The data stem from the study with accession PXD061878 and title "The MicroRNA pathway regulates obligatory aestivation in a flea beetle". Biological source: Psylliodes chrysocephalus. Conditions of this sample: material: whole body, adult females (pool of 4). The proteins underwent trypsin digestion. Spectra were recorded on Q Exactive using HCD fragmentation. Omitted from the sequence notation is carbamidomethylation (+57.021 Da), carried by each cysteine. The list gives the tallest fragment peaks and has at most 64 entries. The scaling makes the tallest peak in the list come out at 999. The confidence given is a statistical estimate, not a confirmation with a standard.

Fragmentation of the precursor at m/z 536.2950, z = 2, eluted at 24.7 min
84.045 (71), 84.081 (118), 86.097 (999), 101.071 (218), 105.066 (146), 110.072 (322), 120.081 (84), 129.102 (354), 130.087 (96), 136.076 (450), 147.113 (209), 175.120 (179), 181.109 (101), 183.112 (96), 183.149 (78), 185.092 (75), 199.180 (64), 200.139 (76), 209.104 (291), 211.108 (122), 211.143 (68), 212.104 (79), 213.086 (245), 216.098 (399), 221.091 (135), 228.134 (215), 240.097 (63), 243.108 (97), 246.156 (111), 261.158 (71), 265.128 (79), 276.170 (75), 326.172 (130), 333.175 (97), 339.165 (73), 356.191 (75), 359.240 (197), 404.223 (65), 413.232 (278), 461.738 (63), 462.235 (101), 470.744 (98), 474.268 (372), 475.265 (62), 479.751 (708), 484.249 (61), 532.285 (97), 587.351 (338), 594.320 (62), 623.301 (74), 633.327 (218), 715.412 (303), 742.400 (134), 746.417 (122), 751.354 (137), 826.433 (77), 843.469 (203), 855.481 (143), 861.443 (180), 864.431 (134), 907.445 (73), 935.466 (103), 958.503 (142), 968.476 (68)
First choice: IPDITQTGAR [0.99]
Modifications: none
Chemical formula: C45H78N14O16
Monoisotopic mass: 1070.5720 Da
Precursor error: +3.2 ppm
Bond coverage: 8 of 9
Protein match: Serpin domain-containing protein (PSYICH_LOCUS4499, A0A9P0G8C3)
Observed mass: 1070.575 Da
Interpreted peaks: y1 +R (175.12), y2 +A (246.16), y4 +TG (404.22), y5 +Q (532.29), y6 +T (633.33), y7 +I (746.42), y8 +D (861.44), y9 +P (958.50), y9^2+ (479.75), b2 +IP (211.14), b3 +D (326.17), b8 (826.43), y9-H2O^2+ (470.74), a2 (183.15), Q-NH3 immonium (84.05), L/I immonium (86.10), Q immonium (101.07)